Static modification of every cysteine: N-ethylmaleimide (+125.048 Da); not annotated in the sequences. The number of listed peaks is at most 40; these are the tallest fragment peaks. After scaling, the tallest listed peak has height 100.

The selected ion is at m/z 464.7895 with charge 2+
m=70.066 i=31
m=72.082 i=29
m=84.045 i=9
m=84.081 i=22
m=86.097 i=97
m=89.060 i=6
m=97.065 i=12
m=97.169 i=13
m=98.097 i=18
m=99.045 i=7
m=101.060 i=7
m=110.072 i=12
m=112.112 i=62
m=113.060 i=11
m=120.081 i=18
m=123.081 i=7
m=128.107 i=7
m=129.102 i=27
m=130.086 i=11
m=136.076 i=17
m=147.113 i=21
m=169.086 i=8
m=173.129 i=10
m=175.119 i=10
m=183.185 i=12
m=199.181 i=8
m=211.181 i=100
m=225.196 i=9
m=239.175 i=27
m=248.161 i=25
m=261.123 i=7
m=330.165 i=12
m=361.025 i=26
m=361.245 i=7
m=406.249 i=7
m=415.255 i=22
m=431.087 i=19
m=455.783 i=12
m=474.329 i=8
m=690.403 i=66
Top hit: (+26.02)-VLTDLITK
Chance of being right: 70%
Neutral mass: 927.564 Da
Ions assigned:
* 147.113 = y1
* 248.161 = y2
* 361.245 = y3
* 474.329 = y4
* 690.403 = y6
* 239.175 = b2
* 129.102 = y1-H2O
* 130.086 = y1-NH3
* 98.097 = a1
* 211.181 = a2
* 455.783 = precursor-H2O^2+
* 330.165 = internal-LTD
* 72.082 = V immonium
* 84.081 = K-NH3 immonium
* 86.097 = L/I immonium

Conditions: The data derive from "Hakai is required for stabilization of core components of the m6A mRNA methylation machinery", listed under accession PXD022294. The material is from Drosophila melanogaster. The sample: strain: S2R+; material: cells; genotype: control knockdown (lacZ dsRNA). enzyme=trypsin. Instrument and fragmentation method: Q Exactive Plus, HCD.